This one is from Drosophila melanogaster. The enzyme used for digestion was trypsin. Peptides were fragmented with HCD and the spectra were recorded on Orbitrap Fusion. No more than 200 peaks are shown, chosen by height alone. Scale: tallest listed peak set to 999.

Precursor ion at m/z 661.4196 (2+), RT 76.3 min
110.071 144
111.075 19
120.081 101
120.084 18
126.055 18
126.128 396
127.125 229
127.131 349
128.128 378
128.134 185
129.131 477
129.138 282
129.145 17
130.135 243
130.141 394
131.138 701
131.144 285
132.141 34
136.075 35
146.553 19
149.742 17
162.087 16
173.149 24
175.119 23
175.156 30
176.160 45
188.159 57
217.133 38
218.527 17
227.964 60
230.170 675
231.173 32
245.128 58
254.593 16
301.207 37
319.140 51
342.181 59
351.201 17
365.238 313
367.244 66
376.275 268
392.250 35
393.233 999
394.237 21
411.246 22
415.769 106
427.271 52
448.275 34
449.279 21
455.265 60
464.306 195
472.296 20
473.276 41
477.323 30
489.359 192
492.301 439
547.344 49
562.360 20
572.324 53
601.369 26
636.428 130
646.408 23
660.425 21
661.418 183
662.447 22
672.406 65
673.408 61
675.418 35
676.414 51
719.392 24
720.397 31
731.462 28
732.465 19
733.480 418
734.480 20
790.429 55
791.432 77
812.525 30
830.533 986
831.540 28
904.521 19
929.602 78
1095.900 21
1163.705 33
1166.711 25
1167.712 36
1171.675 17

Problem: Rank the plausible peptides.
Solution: [TMT6plex]-YVPPFLK[TMT6plex] (very high)

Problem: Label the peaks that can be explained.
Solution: 376.275 = y1; 489.359 = y2; 636.428 = y3; 733.480 = y4; 367.244 = y4 2+; 830.533 = y5; 415.769 = y5 2+; 929.602 = y6; 393.233 = b1; 492.301 = b2; 365.238 = a1; 464.306 = a2; 661.418 = p 2+; 217.133 = internal PF-CO; 245.128 = internal PF; 342.181 = internal PPF; 455.265 = internal PPFL; 120.081 = imm. F; 136.075 = imm. Y; 230.170 = cleaved tag; 126.128 = reporter ion; 127.125 = reporter ion; 127.131 = reporter ion; 128.128 = reporter ion; 128.134 = reporter ion; 129.131 = reporter ion; 129.138 = reporter ion; 129.145 = reporter ion; 130.135 = reporter ion; 130.141 = reporter ion; 131.138 = reporter ion; 131.144 = reporter ion; 132.141 = reporter ion M+1; 231.173 = cleaved tag M+1; 394.237 = b1 M+1; 734.480 = y4 M+1; 831.540 = y5 M+1

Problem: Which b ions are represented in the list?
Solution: b1 and b2.

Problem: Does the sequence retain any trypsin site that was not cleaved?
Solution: No, none.